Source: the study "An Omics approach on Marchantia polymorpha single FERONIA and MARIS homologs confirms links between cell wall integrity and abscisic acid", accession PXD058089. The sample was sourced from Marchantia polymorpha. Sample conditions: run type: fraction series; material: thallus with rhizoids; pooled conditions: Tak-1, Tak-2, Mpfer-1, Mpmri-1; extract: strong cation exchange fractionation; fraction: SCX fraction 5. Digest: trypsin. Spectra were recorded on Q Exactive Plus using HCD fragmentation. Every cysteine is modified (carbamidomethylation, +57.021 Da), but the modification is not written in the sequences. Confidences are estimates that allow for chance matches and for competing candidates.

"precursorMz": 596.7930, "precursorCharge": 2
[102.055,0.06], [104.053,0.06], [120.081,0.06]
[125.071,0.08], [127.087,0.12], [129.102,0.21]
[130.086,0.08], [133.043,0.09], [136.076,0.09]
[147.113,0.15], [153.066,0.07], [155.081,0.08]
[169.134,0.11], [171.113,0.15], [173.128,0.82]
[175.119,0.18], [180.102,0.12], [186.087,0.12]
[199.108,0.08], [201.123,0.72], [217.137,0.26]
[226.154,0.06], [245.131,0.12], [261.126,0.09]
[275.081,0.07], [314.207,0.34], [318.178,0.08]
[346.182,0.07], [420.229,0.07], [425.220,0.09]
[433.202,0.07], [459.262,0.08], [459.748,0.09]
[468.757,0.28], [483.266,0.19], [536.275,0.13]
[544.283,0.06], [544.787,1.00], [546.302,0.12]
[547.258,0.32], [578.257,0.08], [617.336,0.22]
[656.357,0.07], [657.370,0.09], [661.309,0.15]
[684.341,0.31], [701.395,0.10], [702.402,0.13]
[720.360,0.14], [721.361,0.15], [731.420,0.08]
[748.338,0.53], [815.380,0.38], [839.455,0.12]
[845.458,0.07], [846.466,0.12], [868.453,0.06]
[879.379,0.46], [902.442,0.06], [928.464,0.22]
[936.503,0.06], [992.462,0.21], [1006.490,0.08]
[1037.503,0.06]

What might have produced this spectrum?
SIIMSNPQM(+15.99)R, confident, 99%

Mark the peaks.
175.119 y1
661.309 y5
748.338 y6
879.379 y7
992.462 y8
201.123 b2
314.207 b3
483.266 y4-CH4SO
684.341 y6-CH4SO
815.380 y7-CH4SO
928.464 y8-CH4SO
173.128 a2
104.053 immonium M

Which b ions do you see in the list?
b2 and b3.

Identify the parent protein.
Uncharacterized protein (AXG93_638s1360, A0A176W543), residues 204 to 213; number of other genes with the same peptide: 1.

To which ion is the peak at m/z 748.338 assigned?
The peak at m/z 748.338 comes from y6, that is, the last 6 residues (SNPQMR), charge 1+.